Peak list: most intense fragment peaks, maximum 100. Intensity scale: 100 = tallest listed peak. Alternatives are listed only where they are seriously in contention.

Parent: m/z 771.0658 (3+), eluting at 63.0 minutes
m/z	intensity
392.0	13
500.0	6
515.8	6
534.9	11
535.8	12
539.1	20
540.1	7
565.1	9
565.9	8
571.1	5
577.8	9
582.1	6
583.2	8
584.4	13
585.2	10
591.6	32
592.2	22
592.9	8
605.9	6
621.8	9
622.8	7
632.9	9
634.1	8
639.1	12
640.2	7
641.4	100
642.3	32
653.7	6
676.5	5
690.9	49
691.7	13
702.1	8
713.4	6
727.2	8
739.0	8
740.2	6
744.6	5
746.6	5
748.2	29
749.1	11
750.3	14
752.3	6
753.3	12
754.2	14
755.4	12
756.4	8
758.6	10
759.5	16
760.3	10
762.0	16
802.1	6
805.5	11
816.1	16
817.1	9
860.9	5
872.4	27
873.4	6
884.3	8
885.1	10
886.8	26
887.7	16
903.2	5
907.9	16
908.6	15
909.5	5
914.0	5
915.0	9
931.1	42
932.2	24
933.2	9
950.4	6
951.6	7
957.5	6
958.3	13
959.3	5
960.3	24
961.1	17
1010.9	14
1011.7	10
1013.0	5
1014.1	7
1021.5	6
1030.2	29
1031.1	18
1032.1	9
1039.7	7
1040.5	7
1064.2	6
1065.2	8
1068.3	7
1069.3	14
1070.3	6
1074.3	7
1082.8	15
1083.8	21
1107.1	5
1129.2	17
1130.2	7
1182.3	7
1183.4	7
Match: LLENEKNEVIVVDNYFTGSK (confidence 0.99)
Monoisotopic mass: 2310.1743 Da
Explained intensity: 44%
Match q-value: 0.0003
Order not fixed by the main ion series: L1-V9, G18-S19
Peaks accounted for:
y4+: 392.0
y5+: 539.1
y6+: 702.1
y7+: 816.1
y8+: 931.1
y9+: 1030.2
y10+: 1129.2
y10++: 565.1
y11++: 621.8
b9+: 1069.3
b10+: 1182.3
b10++: 591.6
b11++: 641.4
b12++: 690.9
b13++: 748.2
b14++: 805.5
b15++: 886.8
b16++: 960.3
b17++: 1010.9
b19++: 1082.8
y5+ 13C: 540.1
y7+ 13C: 817.1
y8+ 13C: 932.2
y9+ 13C: 1031.1
b9+ 13C: 1070.3
y10+ 13C: 1130.2

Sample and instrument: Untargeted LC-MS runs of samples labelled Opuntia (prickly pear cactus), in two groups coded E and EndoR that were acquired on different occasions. Enzyme used for proteolysis: trypsin. MS/MS fragmentation: CID. Fragments were measured at unit resolution, so match them within 0.5 m/z.